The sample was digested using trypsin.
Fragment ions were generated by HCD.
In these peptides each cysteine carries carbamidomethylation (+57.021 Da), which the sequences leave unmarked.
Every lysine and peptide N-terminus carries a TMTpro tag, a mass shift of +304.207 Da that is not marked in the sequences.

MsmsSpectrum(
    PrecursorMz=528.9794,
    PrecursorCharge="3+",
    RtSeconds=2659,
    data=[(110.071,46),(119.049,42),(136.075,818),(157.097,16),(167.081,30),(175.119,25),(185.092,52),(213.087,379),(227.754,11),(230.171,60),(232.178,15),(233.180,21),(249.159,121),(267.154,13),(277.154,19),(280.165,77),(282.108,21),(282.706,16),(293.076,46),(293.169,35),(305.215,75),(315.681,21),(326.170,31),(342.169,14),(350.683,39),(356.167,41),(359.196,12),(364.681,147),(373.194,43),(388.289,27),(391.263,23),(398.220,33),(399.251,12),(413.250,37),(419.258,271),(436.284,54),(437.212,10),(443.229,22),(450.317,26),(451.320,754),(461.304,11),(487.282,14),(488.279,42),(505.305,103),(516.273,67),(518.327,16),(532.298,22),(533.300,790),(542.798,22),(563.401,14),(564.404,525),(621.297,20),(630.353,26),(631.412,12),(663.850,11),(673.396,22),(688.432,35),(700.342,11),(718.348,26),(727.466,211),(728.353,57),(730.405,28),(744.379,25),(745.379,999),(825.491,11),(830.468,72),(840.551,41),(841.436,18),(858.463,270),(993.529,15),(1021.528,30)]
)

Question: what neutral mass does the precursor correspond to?
1583.916 Da, from (m/z − 1.00728) × 3.

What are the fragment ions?
451.320 [y1 +K]; 564.404 [y2 +L]; 282.706 [y2^2]; 727.466 [y3 +Y]; 840.551 [y4 +L]; 419.258 [b1 +N]; 533.300 [b2 +N]; 630.353 [b3 +P]; 745.379 [b4 +D]; 858.463 [b5 +L]; 1021.528 [b6 +Y]; 516.273 [b2-17]; 728.353 [b4-17]; 841.436 [b5-17]; 391.263 [a1]; 505.305 [a2]; 830.468 [a5]; 993.529 [a6]; 185.092 [int. PD-28]; 213.087 [int. PD]; 249.159 [int. LY-28]; 277.154 [int. LY]; 326.170 [int. PDL]; 136.075 [imm(Y)]; 305.215 [tag ion]

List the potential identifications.
NNPDLYLK - confident